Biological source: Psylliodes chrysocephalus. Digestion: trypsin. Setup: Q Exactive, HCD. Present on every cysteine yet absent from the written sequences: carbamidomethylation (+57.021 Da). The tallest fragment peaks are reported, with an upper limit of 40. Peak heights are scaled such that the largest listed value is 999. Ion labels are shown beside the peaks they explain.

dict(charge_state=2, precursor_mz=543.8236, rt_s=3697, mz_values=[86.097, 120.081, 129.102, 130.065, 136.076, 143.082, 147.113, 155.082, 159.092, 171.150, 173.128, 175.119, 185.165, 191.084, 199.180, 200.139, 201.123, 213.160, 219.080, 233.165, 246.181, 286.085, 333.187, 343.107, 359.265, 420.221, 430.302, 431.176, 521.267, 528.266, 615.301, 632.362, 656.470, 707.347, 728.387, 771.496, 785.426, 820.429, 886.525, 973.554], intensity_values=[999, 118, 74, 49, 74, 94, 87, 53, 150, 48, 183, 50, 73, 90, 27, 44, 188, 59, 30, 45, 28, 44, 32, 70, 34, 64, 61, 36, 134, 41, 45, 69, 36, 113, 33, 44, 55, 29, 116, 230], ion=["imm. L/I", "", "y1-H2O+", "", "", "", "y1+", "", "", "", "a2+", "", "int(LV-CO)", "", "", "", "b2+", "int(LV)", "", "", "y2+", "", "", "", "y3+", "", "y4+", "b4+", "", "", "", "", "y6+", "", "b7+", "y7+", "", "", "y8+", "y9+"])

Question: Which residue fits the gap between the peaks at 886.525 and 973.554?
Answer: It works out to 87.029, which fits serine (S) (residue mass 87.032).

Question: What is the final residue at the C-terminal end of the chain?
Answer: Lysine (K)

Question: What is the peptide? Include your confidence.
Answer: ISDDLLALVK 0.99

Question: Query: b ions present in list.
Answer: b2, b4 and b7.

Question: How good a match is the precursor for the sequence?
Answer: The expected m/z is 543.8239, making the error -0.5 ppm.

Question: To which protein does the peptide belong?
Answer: Uncharacterized protein (PSYICH_LOCUS3200, A0A9P0CL25), residues 135 to 144.